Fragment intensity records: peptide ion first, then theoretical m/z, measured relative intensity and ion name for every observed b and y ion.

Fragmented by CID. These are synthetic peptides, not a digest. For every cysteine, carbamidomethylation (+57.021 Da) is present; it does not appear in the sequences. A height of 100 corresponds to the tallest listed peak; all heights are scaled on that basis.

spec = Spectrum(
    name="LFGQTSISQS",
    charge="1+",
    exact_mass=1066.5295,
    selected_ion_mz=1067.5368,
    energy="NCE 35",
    mass=[434.225, 446.240, 521.257, 547.287, 622.304, 634.320, 747.404, 750.363, 807.384, 834.436, 954.453, 962.494],
    relInt=[5, 2, 5, 5, 11, 8, 21, 6, 13, 17, 3, 100],
    annotation=["y4+", "b4+", "y5+", "b5+", "y6+", "b6+", "b7+", "y7+", "y8+", "b8+", "y9+", "b9+"]
)

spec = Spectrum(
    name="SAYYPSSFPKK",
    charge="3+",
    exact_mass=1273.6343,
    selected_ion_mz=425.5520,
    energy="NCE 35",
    mass=[159.076, 322.140, 372.261, 395.727, 477.258, 558.790, 594.308, 790.446],
    relInt=[7, 2, 2, 7, 9, 100, 2, 4],
    annotation=["b2+", "b3+", "y3+", "y7++", "y8++", "y9++", "y10++", "y7+"]
)

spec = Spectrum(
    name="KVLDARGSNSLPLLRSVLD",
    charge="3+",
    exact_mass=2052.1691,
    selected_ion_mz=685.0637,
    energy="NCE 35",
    mass=[228.171, 247.129, 456.282, 471.262, 513.321, 514.778, 527.319, 556.837, 571.320, 589.330, 613.859, 619.846, 657.375, 676.388, 702.414, 732.930, 740.441, 763.936, 799.455, 810.981, 815.499, 854.497, 856.968, 904.031, 912.551, 913.510, 960.573, 963.044, 1025.635, 1028.548, 1141.632],
    relInt=[1, 2, 19, 2, 3, 6, 2, 1, 37, 4, 2, 16, 11, 14, 6, 2, 3, 2, 41, 3, 5, 2, 12, 21, 67, 100, 11, 69, 2, 2, 10],
    annotation=["b2+", "y2+", "b4+", "b9++", "y9++", "b10++", "b5+", "y10++", "b11++", "y5+", "y11++", "b12++", "y12++", "b13++", "y6+", "b14++", "b7+", "y14++", "y15++", "b15++", "y7+", "b16++", "y16++", "b17++", "y8+", "y17++", "b18++", "y18++", "y9+", "b10+", "b11+"]
)

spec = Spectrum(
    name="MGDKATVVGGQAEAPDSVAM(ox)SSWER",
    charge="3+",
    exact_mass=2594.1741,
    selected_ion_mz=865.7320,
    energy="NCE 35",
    mass=[289.140, 304.096, 332.656, 352.176, 406.174, 430.221, 432.191, 441.692, 458.731, 490.241, 491.227, 503.228, 522.761, 534.743, 558.279, 577.273, 592.256, 604.276, 622.801, 640.782, 658.319, 664.305, 676.301, 703.344, 706.846, 740.822, 764.359, 776.341, 802.413, 807.875, 811.340, 840.370, 857.409, 882.377, 892.928, 897.392, 916.456, 946.926, 966.445, 981.446, 996.460, 1009.962, 1044.514, 1046.984, 1053.478, 1068.478, 1082.502, 1115.551, 1146.550, 1183.505, 1204.063, 1211.038, 1232.574, 1244.594, 1280.558, 1315.631, 1351.595, 1480.637, 1551.674],
    relInt=[1, 3, 1, 1, 6, 2, 5, 2, 2, 10, 4, 5, 4, 8, 8, 12, 1, 9, 8, 100, 26, 22, 40, 24, 3, 8, 11, 12, 45, 8, 26, 8, 11, 45, 4, 17, 8, 20, 15, 12, 4, 4, 22, 6, 11, 15, 3, 8, 12, 8, 3, 3, 2, 14, 97, 38, 16, 6, 1],
    annotation=["y4++", "b3+", "y5++", "b7++", "y6++", "b9++", "b4+", "y7++", "b10++", "y3+", "y8++", "b5+", "b11++", "y9++", "b12++", "y4+", "y10++", "b6+", "b13++", "y11++", "b14++", "y5+", "y12++", "b7+", "b15++", "y13++", "b16++", "y14++", "b8+", "b17++", "y6+", "y15++", "b18++", "y7+", "b19++", "y17++", "b10+", "y18++", "b20++", "y8+", "y19++", "b21++", "b11+", "y20++", "b22++", "y9+", "y21++", "b12+", "y22++", "y10+", "y23++", "b24++", "y24++", "b13+", "y11+", "b14+", "y12+", "y13+", "y14+"]
)

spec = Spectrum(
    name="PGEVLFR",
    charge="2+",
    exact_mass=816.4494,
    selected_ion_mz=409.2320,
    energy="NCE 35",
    mass=[155.081, 175.119, 284.124, 322.187, 383.193, 435.271, 496.277, 534.340, 643.345, 663.382, 720.404],
    relInt=[25, 10, 40, 31, 31, 61, 10, 56, 5, 58, 100],
    annotation=["b2+", "y1+", "b3+", "y2+", "b4+", "y3+", "b5+", "y4+", "b6+", "y5+", "y6+"]
)